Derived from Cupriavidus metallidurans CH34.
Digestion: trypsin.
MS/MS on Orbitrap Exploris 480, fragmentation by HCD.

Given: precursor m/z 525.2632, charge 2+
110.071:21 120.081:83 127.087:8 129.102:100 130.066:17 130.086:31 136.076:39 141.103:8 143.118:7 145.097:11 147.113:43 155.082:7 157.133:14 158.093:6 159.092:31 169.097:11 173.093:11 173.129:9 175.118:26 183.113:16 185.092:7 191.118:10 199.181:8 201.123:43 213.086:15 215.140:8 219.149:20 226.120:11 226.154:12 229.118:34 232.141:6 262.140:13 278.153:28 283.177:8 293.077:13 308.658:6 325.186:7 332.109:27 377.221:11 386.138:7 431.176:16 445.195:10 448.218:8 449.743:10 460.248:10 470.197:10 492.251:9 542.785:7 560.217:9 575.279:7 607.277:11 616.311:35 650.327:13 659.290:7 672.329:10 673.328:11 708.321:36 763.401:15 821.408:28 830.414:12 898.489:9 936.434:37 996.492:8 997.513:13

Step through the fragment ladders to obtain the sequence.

Precursor m/z = 525.2632, charge = 2+, neutral mass = 1048.512 Da.

y ions: C-terminus first, starting mass water plus a proton (19.018):
y1 147.113: +128.095 = K
y2 278.153: +131.040 = M
y3 377.221: +99.068 = V
y4 492.251: +115.030 = D
y5 607.277: +115.026 = D
y6 708.321: +101.044 = T
y7 821.408: +113.087 = L/I
y8 936.434: +115.026 = D
Delta mass, final y ion to intact peptide (MH+): 113.09 = L/I

Sequence matched: IDITDDVMK (theoretical mass 1048.511 Da). The masses do not tell L from I, so that choice is not read from the ladders.

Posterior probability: 99%
Peak annotations:
147.113 → y1
278.153 → y2
377.221 → y3
492.251 → y4
607.277 → y5
708.321 → y6
821.408 → y7
936.434 → y8
229.118 → b2
129.102 → y1-18
130.086 → y1-17
201.123 → a2
332.109 → int. TDD
431.176 → int. TDDV
445.195 → int. DITD